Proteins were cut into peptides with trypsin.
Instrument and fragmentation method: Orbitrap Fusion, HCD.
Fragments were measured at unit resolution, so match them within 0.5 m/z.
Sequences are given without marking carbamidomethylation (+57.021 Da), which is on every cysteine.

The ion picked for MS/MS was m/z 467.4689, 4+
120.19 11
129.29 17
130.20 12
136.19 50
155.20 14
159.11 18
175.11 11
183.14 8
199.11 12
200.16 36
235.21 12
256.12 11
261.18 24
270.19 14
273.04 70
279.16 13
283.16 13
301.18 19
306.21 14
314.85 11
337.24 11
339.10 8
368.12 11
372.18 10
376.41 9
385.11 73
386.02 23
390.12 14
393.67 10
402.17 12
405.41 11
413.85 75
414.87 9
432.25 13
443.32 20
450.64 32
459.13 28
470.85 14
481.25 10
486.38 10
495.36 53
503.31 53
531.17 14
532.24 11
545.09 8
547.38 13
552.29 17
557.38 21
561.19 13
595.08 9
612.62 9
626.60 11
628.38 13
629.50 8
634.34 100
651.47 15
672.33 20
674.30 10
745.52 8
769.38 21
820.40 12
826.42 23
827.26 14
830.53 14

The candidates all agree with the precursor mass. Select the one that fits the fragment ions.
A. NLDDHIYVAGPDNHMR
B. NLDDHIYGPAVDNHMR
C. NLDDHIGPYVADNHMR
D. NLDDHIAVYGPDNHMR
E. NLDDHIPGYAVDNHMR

D, namely NLDDHIAVYGPDNHMR.

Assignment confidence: 99%
Identified fragments:
- 175.11: y1+ +R
- 306.21: y2+ +M
- 443.32: y3+ +H
- 557.38: y4+ +N
- 672.33: y5+ +D
- 769.38: y6+ +P
- 826.42: y7+ +G
- 413.85: y7++
- 495.36: y8++ +Y
- 545.09: y9++ +V
- 820.40: y14++
- 200.16: a2+
- 136.19: Y immonium
- 827.26: y7+ M+1